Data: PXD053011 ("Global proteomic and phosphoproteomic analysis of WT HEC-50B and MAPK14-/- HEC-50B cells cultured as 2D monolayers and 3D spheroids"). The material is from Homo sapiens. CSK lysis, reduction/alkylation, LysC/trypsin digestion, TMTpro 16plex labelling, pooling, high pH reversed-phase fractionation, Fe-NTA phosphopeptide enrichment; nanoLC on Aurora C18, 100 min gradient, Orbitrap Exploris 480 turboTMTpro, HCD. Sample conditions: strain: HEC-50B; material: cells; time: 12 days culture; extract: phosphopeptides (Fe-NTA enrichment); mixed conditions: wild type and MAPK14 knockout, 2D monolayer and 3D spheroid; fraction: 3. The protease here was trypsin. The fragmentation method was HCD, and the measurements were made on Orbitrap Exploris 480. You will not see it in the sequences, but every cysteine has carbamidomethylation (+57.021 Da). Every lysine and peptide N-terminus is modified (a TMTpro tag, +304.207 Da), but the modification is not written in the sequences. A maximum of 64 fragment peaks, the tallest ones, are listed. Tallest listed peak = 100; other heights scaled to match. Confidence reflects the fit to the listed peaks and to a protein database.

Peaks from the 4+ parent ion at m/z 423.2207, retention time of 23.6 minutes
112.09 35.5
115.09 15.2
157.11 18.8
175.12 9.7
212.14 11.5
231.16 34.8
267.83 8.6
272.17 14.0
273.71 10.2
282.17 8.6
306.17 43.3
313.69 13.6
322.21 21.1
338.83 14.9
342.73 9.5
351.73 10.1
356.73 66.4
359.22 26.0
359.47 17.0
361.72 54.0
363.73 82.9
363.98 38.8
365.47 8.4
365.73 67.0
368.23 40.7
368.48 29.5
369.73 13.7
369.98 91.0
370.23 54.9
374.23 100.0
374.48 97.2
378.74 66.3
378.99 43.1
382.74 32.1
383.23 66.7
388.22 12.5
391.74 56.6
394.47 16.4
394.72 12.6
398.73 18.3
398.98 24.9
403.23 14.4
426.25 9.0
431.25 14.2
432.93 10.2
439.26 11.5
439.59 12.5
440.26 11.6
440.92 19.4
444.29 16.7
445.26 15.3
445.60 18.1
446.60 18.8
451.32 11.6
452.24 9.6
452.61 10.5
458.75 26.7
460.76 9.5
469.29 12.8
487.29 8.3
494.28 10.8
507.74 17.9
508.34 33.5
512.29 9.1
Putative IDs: {"RLS(+79.97)S(+79.97)PRTRPR": "80%", "RLSS(+79.97)PRT(+79.97)RPR": "10%", "RLS(+79.97)SPRT(+79.97)RPR": "5%"}
The doubt is over which residue is modified.
Protein match: Serine/threonine-protein kinase PRP4 homolog (PRP4K, Q13523)
Taxon: Homo sapiens
Marked peaks for the first candidate:
112.09: Imm-R-17
157.11: y1-18
175.12: y1
231.16: b1^2
272.17: y2
322.21: b3-98^2
382.74: y6-18^2
383.23: y6-17^2
391.74: y6^2
398.73: prec-98^4
398.98: prec-98^4 13C
426.25: y7-98^2
512.29: y4-17